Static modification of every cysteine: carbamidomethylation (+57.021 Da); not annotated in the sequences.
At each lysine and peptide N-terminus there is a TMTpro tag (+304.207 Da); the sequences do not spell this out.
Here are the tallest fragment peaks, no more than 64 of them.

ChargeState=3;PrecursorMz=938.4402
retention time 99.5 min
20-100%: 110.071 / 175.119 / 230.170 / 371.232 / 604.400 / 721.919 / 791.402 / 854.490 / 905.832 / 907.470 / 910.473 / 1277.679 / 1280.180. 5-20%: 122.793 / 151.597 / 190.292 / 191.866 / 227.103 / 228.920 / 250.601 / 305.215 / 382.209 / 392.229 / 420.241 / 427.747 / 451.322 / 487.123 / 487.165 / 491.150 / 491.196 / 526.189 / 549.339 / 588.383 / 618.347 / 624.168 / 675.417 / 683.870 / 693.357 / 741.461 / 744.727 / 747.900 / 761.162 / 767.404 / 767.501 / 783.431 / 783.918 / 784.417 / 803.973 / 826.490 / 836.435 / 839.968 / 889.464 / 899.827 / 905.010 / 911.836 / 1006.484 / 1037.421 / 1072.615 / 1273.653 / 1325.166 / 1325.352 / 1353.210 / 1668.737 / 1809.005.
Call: MLPHAPGVQMQAIPEDAVHEDS[Phospho]G
Estimated probability: 0.90
Modifications: phosphorylation on S22; Mass error: +3.6 ppm; Intensity explained: 22%; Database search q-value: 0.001; Neutral mass: 2812.299 Da
Explained peaks:
110.071: immonium H
854.490: b5
549.339: b2
427.747: b5++
392.229: b4++
1037.421: y10-H3PO4
305.215: cleaved tag
382.209: int(PGVQ)
526.189: y5-H3PO4
747.900: b11++
826.490: a5
618.347: b9++
839.968: b13++
624.168: y5
683.870: b10++

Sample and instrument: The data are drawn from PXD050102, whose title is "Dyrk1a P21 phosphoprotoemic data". The origin of the sample is Mus musculus. Conditions of this sample: material: whole brain; time: postnatal day 21; extract: phosphopeptide immunoaffinity enrichment. Enzyme: trypsin. Instrument: Orbitrap Fusion, HCD.